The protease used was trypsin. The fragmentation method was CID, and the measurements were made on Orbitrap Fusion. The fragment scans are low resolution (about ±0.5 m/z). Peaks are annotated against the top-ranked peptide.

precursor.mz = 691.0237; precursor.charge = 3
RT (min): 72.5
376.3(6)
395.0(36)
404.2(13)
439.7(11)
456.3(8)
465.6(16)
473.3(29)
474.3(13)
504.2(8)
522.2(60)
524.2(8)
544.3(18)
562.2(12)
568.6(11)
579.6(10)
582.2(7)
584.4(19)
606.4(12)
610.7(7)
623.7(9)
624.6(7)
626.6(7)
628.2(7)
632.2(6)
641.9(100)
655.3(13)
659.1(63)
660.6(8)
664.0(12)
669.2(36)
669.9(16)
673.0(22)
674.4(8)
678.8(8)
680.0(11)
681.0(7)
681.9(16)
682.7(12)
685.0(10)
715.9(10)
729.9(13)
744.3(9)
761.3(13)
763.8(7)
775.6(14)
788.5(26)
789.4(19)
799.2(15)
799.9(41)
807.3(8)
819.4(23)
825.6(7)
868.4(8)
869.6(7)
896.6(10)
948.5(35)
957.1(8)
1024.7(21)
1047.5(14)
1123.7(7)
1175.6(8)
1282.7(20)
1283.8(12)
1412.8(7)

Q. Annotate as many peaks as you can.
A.
456.3  b2
522.2  y4
524.2  y8 2+
584.4  b3
623.7  y10 2+
715.9  y12 2+
744.3  y13 2+
775.6  b12 2+
819.4  y6
825.6  b6
896.6  b7
948.5  y7
1024.7  b8
1047.5  y8
1123.7  b9
1175.6  y9
1412.8  b11

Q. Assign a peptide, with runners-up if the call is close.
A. [TMT6plex]-IIQGPSAQVEC[Carbamidomethyl]HPYSR, 0.99

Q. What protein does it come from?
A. CNH domain-containing protein (PAPYR_4452, A0ABQ8UPQ9), residues 15 to 30.